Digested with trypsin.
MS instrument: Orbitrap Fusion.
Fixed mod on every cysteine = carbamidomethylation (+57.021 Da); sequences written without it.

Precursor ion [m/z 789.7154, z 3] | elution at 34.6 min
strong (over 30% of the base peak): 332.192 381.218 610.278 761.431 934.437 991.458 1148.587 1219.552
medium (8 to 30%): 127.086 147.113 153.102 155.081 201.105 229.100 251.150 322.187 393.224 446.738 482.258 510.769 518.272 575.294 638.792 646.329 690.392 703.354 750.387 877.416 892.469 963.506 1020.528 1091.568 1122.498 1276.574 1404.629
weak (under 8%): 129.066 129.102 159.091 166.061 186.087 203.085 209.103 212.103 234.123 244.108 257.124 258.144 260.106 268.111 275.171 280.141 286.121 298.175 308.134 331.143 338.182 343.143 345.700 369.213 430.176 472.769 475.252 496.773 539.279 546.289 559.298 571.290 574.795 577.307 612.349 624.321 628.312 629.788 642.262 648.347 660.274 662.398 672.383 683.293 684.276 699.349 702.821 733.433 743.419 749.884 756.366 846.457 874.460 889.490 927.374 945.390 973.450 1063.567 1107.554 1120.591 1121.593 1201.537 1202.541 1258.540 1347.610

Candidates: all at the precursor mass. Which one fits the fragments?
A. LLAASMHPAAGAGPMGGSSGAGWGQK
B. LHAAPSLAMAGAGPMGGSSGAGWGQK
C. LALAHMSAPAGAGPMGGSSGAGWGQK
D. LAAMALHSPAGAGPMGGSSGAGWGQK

Option B. How many b and y ions does each candidate match? 28 for A, 36 for B, 28 for C and 28 for D.

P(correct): 99%
Ion assignments:
- int. GP-CO, 127.086
- int. AG, 129.066
- y1-H2O, 129.102
- y1, 147.113
- int. GP, 155.081
- imm. W, 159.091
- int. GQ, 186.087
- int. PM-CO, 201.105
- int. AM, 203.085
- int. HA, 209.103
- int. PM, 229.100
- int. GW, 244.108
- b2, 251.150
- int. AGAG, 257.124
- y2-NH3, 258.144
- int. MAG, 260.106
- y2, 275.171
- int. HAA, 280.141
- int. GPM, 286.121
- int. PSL, 298.175
- b3, 322.187
- int. AMAG, 331.143
- y3, 332.192
- int. GPMG, 343.143
- b7(2+), 345.700
- int. APSL, 369.213
- b8(2+), 381.218
- b4, 393.224
- int. PMGGS, 430.176
- b9(2+), 446.738
- b10(2+), 482.258
- b11(2+), 510.769
- y4, 518.272
- b12(2+), 546.289
- b6-H2O, 559.298
- int. PSLAMA, 571.290
- b13(2+), 574.795
- y5, 575.294
- b6, 577.307
- y13(2+), 610.278
- y14-H2O(2+), 629.788
- y14(2+), 638.792
- y6, 646.329
- a7, 662.398
- b7-H2O, 672.383
- b7, 690.392
- y16(2+), 702.821
- y7, 703.354
- a8, 733.433
- b8-H2O, 743.419
- b8, 761.431
- b9-H2O, 874.460
- y9, 877.416
- b9, 892.469
- y10, 934.437
- b10, 963.506
- y11-H2O, 973.450
- y11, 991.458
- b11, 1020.528
- a12, 1063.567
- b12, 1091.568
- a13, 1120.591
- a13 iso1, 1121.593
- y12, 1122.498
- b13, 1148.587
- y13-H2O, 1201.537
- y13, 1219.552
- y14, 1276.574
- y15, 1347.610
- y16, 1404.629